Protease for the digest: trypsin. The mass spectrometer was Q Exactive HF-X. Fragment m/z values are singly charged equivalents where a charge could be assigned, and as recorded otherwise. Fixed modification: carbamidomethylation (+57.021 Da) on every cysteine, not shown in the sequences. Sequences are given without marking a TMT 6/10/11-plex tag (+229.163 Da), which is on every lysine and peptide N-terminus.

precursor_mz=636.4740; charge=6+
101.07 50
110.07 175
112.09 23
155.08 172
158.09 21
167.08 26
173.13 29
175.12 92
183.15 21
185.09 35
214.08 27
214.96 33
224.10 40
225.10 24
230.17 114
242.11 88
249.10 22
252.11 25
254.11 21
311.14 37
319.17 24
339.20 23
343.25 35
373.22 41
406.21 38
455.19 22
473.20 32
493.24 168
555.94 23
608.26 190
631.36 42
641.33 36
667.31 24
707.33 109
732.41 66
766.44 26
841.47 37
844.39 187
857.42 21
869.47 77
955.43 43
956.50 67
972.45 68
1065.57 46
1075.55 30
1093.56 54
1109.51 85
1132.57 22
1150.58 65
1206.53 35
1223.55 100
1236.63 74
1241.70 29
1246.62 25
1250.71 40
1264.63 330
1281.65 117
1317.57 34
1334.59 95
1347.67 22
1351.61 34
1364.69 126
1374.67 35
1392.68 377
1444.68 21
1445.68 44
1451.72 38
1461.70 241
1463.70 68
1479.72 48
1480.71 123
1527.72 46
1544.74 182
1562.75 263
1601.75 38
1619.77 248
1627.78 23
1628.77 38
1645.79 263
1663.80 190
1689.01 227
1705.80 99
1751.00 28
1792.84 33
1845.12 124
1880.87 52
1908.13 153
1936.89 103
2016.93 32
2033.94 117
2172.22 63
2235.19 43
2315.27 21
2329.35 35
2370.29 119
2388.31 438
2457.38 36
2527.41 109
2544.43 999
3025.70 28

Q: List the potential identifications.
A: LSGSGTHSHGNQSTTVPGSSSGPLQNHQHVDSSSGR
Confidence: firm

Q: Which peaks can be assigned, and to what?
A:
175.12	y(1)+
319.17	y(3)+
406.21	y(4)+
493.24	y(5)+
608.26	y(6)+
707.33	y(7)+
844.39	y(8)+
972.45	y(9)+
1109.51	y(10)+
1223.55	y(11)+
1351.61	y(12)+
1705.80	y(16)+
1792.84	y(17)+
1936.89	y(19)+
2033.94	y(20)+
343.25	b(1)+
631.36	b(5)+
732.41	b(6)+
869.47	b(7)+
956.50	b(8)+
1093.56	b(9)+
1150.58	b(10)+
1264.63	b(11)+
1392.68	b(12)+
1479.72	b(13)+
158.09	y(1)-NH3+
955.43	y(9)-NH3+
1206.53	y(11)-NH3+
1334.59	y(12)-NH3+
667.31	y(12)-H2O++
1601.75	y(15)-NH3+
2016.93	y(20)-NH3+
1075.55	b(9)-H2O+
1132.57	b(10)-H2O+
1246.62	b(11)-H2O+
1374.67	b(12)-H2O+
1461.70	b(13)-H2O+
1562.75	b(14)-H2O+
1663.80	b(15)-H2O+
841.47	a(7)+
1065.57	a(9)+
1236.63	a(11)+
1364.69	a(12)+
1451.72	a(13)+
155.08	int(PG)
224.10	int(PGS-H2O)
225.10	int(HS)
242.11	int(PGS)
252.11	int(NH)
339.20	int(PLQ)
473.20	int(PGSSSG)
101.07	imm Q
110.07	imm H
112.09	imm R-NH3
230.17	tag ion

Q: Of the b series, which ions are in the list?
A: b1, b5, b6, b7, b8, b9, b10, b11, b12 and b13.

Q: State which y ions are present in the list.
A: y1, y3, y4, y5, y6, y7, y8, y9, y10, y11, y12, y16, y17, y19 and y20.